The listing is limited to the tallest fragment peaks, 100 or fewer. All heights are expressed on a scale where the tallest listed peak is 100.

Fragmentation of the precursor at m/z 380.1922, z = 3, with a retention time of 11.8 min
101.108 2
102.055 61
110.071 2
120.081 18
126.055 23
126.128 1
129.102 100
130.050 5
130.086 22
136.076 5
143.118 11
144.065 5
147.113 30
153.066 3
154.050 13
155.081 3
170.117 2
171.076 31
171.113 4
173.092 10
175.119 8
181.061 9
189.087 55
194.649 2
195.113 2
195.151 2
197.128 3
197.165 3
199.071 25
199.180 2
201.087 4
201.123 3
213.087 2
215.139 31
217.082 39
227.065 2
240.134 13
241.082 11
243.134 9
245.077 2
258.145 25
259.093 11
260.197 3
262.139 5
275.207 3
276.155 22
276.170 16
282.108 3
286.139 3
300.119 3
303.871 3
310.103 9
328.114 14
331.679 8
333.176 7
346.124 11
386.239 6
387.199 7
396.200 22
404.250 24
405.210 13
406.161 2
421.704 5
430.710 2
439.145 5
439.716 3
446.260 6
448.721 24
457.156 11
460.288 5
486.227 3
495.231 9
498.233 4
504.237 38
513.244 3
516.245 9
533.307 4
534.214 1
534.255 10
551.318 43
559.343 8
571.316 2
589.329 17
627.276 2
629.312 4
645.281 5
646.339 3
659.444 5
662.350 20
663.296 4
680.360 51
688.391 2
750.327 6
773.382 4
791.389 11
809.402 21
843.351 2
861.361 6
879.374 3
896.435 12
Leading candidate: IESEEFKEK
Assignment confidence: confident
Modifications: none
Formula: C50H79N11O19
Theoretical neutral mass: 1137.5554 Da
Share of listed intensity explained: 57%
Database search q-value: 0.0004
Protein match: BolA-like protein 3 (BOLA3, Q53S33)
Assignments: y1 147.113; y2 276.155; y3 404.250; y4 551.318; y5 680.360; y6 809.402; y7 896.435; y7²⁺ 448.721; y8²⁺ 513.244; b2 243.134; y1-H2O 129.102; y1-NH3 130.086; y2-H2O 258.145; y3-H2O 386.239; y4-H2O 533.307; y5-H2O 662.350; y5-H2O²⁺ 331.679; y6-H2O 791.389; y6-H2O²⁺ 396.200; y7-H2O²⁺ 439.716; y8-H2O²⁺ 504.237; a2 215.139; ESE-H2O internal 328.114; ESE internal 346.124; EFK-H2O internal 387.199; EFK internal 405.210; EEF internal 406.161; EEFK internal 534.255; Imm-K 101.108; Imm-E 102.055; Imm-F 120.081

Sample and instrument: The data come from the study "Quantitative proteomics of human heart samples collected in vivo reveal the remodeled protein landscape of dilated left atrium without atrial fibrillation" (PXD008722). Taxonomy: Homo sapiens. Experimental condition: material: right atrium biopsy; clinical group: mitral valve regurgitation; fraction: 5. Proteins were proteolysed with trypsin. The peptide ions were fragmented by HCD; the mass spectrometer was Q Exactive.